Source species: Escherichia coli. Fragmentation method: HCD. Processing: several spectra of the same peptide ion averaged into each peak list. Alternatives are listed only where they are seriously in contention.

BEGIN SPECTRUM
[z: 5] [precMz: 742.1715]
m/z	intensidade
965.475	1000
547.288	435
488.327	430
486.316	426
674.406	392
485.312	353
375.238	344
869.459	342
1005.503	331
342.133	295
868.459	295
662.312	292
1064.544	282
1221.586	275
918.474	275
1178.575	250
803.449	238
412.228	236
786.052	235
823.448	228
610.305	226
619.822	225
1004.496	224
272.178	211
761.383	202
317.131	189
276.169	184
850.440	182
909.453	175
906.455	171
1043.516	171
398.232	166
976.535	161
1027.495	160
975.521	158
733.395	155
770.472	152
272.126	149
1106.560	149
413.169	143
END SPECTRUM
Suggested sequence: GTTQLKGHVMNALPEDAKAWVEEHVGFVDSAVDR
Probability: 60%
What each peak is: {"547.288": "y5", "662.312": "y6", "761.383": "y7", "965.475": "y9", "1064.544": "y10", "1178.575": "y21 2+", "786.052": "y21 3+", "823.448": "b8", "412.228": "b8 2+", "619.822": "b12 2+", "317.131": "int. MNA", "342.133": "int. PED", "413.169": "int. PEDA"}